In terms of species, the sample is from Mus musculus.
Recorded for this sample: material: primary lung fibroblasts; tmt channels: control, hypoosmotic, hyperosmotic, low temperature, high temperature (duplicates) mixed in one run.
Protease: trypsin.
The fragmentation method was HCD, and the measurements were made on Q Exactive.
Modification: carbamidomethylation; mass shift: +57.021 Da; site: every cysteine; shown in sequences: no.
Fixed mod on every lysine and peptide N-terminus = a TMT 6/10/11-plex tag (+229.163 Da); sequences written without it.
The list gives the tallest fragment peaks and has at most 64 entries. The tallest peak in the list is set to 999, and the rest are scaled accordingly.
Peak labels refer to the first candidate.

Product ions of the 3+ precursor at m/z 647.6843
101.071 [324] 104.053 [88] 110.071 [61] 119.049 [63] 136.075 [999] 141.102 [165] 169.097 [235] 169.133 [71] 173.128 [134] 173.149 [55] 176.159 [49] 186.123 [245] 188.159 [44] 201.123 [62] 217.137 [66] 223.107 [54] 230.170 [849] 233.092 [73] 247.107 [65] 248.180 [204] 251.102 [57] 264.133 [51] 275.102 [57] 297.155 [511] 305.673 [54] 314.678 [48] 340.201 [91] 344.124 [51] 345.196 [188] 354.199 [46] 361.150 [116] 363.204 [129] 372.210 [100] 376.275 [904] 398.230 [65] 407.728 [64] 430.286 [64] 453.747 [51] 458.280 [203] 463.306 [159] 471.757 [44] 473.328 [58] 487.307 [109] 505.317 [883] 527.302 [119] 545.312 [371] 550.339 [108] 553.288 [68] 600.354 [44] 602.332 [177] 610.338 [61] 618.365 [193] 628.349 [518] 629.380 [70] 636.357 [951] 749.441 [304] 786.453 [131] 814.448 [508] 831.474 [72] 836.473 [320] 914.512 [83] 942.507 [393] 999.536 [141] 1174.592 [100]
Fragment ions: 101.07 = imm. Q; 104.05 = imm. M; 136.08 = imm. Y; 141.10 = int PA-CO; 169.10 = int PA; 173.13 = int LS-CO; 201.12 = int LS; 223.11 = int YS-CO; 230.17 = tag ion; 233.09 = int YS-H2O; 251.10 = int YS; 297.16 = int PAQ; 345.20 = b_1+; 376.28 = y_1+; 430.29 = a_2+; 458.28 = b_2+; 487.31 = y_2-H2O+; 505.32 = y_2+; 527.30 = b_3-H2O+; 545.31 = b_3+; 628.35 = b_4-H2O+; 636.36 = y_3+; 749.44 = y_4+; 786.45 = a_6+; 814.45 = b_6+; 836.47 = y_5+; 914.51 = a_7+; 942.51 = b_7+; 999.54 = y_6+; 1174.59 = b_9-H2O+
First choice: DLSTPAQYSLMEK
Probability correct: 99%
Theoretical neutral mass: 1940.0331 Da | Precursor error: -1.0 ppm | Intensity explained: 77%